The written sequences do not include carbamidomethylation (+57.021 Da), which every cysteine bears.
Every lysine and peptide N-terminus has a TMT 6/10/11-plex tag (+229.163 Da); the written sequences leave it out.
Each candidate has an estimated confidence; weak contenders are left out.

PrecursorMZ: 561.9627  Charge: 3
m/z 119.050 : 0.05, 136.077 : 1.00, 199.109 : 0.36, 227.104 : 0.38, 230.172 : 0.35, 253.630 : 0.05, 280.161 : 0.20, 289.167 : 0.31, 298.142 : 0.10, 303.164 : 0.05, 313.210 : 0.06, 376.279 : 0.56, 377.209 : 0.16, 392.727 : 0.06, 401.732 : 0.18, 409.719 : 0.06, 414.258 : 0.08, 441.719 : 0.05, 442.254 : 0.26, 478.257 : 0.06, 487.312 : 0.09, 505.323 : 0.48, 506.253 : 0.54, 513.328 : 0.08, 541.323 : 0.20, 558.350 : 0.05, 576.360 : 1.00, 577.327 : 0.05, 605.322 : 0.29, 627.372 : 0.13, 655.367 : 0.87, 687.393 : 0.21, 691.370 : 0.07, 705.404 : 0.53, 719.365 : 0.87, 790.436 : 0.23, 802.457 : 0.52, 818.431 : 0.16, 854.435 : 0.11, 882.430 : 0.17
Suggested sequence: M[+15.9949]EVNYPEAEK
Match confidence: 99%
Modifications: oxidation on M1
Molecular formula: C68[13C]8H120N14[15N]2O24S
Theoretical neutral mass: 1682.8591 Da
Precursor error: +4.2 ppm
Share of listed intensity explained: 88%
Source protein: 4-hydroxy-tetrahydrodipicolinate synthase (dapA, B8FQY8)
Location: 18-27
Observed mass: 1682.866 Da
Residues the ladder does not order: none
Fragment assignments:
| m/z | ion |
|---|---|
| 136.077 | imm. Y |
| 199.109 | internal PE-CO |
| 227.104 | internal PE |
| 230.172 | cleaved tag |
| 298.142 | internal PEA |
| 376.279 | y1 |
| 377.209 | b1 |
| 392.727 | y5-H2O^2 |
| 401.732 | y5^2 |
| 442.254 | b2-CH4SO |
| 478.257 | a2 |
| 487.312 | y2-H2O |
| 505.323 | y2 |
| 506.253 | b2 |
| 541.323 | b3-CH4SO |
| 558.350 | y3-H2O |
| 576.360 | y3 |
| 577.327 | a3 |
| 605.322 | b3 |
| 655.367 | b4-CH4SO |
| 687.393 | y4-H2O |
| 691.370 | a4 |
| 705.404 | y4 |
| 719.365 | b4 |
| 802.457 | y5 |
| 818.431 | b5-CH4SO |
| 854.435 | a5 |
| 882.430 | b5 |

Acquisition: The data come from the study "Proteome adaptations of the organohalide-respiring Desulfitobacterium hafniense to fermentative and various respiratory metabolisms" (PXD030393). The sample was taken from Desulfitobacterium hafniense DCB-2. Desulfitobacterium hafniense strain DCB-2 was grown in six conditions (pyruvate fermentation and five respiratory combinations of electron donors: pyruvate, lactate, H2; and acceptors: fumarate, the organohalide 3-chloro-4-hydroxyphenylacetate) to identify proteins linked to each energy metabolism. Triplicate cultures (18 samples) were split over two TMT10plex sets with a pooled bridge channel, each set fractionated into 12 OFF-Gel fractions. Sample details: strain: DCB-2; material: cells; extract: OFF-Gel peptide fraction; fraction: 01. Digestion: trypsin. Fragment spectra were generated by HCD and measured on Orbitrap Fusion Lumos.